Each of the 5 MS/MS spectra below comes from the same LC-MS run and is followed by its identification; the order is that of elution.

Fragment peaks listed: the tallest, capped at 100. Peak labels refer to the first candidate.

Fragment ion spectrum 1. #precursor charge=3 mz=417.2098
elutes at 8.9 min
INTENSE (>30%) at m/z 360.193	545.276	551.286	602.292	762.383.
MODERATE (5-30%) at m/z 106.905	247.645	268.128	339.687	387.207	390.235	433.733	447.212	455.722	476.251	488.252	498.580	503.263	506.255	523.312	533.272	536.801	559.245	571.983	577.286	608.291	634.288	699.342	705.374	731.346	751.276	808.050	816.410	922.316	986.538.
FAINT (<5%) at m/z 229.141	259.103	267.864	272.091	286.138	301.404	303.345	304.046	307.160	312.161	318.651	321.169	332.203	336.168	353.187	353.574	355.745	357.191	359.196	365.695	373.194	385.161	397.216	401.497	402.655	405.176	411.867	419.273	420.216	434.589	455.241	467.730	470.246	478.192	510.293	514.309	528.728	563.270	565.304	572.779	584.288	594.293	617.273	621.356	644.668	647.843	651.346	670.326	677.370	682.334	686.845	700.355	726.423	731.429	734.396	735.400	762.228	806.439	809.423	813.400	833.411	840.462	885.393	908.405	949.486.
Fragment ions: 247.645 b6++, 286.138 y3-NH3, 353.187 b9++, 360.193 y4, 373.194 b10-NH3++, 420.216 b5-NH3, 447.212 y12-NH3++, 455.722 y12++, 476.251 b6-H2O, 488.252 y6, 533.272 b7-H2O, 545.276 y7, 551.286 b7, 602.292 y8, 677.370 a9, 682.334 y9-NH3, 699.342 y9, 700.355 y9 iso1, 705.374 b9, 734.396 a10, 762.383 b10, 813.400 y11, 816.410 b11-NH3, 833.411 b11
Sequence: KGPGPGGPGGAGGARG
Conf.: highly likely, 95%
Chemical formula: C51H84N20O17; Theoretical neutral mass: 1248.6323 Da; Bond coverage: 9 of 15

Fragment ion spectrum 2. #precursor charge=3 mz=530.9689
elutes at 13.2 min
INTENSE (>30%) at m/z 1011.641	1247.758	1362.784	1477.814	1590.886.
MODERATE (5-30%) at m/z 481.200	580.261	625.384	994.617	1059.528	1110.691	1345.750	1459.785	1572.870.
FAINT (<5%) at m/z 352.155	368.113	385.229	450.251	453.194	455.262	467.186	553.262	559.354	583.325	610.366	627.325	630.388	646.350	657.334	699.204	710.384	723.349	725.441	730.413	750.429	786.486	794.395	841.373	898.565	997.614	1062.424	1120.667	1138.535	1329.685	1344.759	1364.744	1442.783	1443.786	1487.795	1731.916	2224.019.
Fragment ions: 352.155 int(DHV), 368.113 int(DDH), 385.229 y7-NH3++, 467.186 int(DDHV), 481.200 b4, 559.354 y5, 580.261 b5, 630.388 y6, 730.413 b13++, 786.486 y7, 994.617 y9-NH3, 1011.641 y9, 1110.691 y10, 1247.758 y11, 1329.685 b12-NH3, 1344.759 y12-H2O, 1345.750 y12-NH3, 1362.784 y12, 1442.783 b13-NH3, 1443.786 b13-NH3 iso1, 1459.785 b13, 1477.814 y13, 1590.886 parent
Sequence: IDDHVPKRASARIL
Conf.: almost certain, 99%
Chemical formula: C69H119N23O20; Theoretical neutral mass: 1589.9002 Da; Bond coverage: 9 of 13

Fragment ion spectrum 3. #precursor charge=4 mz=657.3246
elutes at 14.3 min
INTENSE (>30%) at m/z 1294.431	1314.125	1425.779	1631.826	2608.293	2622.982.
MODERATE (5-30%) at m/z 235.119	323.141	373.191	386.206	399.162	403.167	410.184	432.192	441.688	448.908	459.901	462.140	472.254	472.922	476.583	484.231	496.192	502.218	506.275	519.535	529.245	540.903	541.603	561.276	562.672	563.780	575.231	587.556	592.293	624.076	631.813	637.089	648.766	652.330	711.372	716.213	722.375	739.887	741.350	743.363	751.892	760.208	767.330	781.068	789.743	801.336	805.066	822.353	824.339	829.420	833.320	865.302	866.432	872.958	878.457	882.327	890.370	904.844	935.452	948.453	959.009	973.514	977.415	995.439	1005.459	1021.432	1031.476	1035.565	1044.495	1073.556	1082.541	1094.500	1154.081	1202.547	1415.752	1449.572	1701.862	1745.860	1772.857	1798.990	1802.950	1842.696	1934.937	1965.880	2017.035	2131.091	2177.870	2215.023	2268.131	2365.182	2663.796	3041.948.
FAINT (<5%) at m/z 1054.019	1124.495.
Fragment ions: 432.192 b4-CH4SO, 441.688 b8++, 448.908 y10+++, 496.192 b4, 751.892 y12++, 767.330 b7, 872.958 y14++, 995.439 b9, 1124.495 b10, 1415.752 y11, 1631.826 y13, 2131.091 y18, 2268.131 y19, 2365.182 y20
Sequence: NM[Oxidation]PHLSADIESAHIEREEYKLK
Conf.: highly likely, 90%
Chemical formula: C113H180N32O38S; Theoretical neutral mass: 2625.2857 Da; Bond coverage: 9 of 21

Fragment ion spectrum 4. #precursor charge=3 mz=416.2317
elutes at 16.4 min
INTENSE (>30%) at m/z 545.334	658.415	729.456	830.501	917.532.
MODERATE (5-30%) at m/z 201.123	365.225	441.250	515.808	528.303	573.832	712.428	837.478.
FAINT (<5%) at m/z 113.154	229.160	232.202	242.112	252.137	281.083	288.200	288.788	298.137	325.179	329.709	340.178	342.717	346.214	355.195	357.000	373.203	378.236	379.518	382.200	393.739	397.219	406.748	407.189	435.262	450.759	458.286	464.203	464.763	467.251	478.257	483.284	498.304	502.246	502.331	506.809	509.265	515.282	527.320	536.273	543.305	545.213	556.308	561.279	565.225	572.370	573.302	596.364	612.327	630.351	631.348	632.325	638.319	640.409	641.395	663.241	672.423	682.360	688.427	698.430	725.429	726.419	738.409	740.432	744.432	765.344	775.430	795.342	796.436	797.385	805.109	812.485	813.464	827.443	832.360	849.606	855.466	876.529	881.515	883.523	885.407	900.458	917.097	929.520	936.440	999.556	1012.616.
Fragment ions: 201.123 int(IS), 288.200 y2, 329.709 y5++, 365.225 y6++, 373.203 int(ISTA), 406.748 y7-H2O++, 450.759 y8-NH3++, 506.809 y9-H2O++, 515.808 y9++, 527.320 y4-H2O, 528.303 y4-NH3, 545.334 y4, 640.409 y5-H2O, 641.395 y5-NH3, 658.415 y5, 712.428 y6-NH3, 729.456 y6, 812.485 y7-H2O, 813.464 y7-NH3, 830.501 y7, 917.532 y8, 1012.616 y9-H2O
Sequence: TDISTALKEIR
Conf.: highly likely, 95%
Chemical formula: C53H95N15O19; Theoretical neutral mass: 1245.6929 Da; Bond coverage: 7 of 10

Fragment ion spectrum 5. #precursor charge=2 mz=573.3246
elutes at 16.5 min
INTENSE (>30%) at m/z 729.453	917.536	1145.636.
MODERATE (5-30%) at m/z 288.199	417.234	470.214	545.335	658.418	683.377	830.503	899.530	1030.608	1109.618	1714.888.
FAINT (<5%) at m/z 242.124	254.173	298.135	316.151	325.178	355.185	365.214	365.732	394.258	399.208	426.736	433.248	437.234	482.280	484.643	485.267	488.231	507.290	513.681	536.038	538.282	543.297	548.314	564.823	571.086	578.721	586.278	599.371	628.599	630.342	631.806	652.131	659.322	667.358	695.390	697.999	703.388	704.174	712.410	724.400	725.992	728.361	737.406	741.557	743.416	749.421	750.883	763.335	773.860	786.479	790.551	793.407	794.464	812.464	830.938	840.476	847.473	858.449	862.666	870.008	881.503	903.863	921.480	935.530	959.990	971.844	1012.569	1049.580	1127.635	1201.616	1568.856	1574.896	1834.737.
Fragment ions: 288.199 y2, 298.135 b3-H2O, 316.151 b3, 365.214 b7++, 417.234 y3, 470.214 b5-H2O, 488.231 b5, 507.290 y9-NH3++, 545.335 y4, 658.418 y5, 729.453 y6, 830.503 y7, 858.449 b8, 899.530 y8-H2O, 917.536 y8, 1030.608 y9, 1145.636 parent
Sequence: DISTALKEIR
Conf.: almost certain, 99%
Chemical formula: C49H88N14O17; Theoretical neutral mass: 1144.6452 Da; Bond coverage: 8 of 9

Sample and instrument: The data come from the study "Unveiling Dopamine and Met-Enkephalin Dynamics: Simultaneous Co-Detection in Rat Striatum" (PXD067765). Biological source: Rattus norvegicus. Fast-scan cyclic voltammetry at carbon microelectrodes was used to co-detect dopamine and met-enkephalin release in rat striatal slices under electrical stimulation of varying parameters. Peptides released from slices were captured on C18 microbeads and analysed by mass spectrometry to validate the enkephalin signals. Experimental condition: material: striatal slice releasate; extract: C18 microbead capture. Protease treatment was omitted before the peptides were measured. Acquisition instrument: timsTOF Pro 2.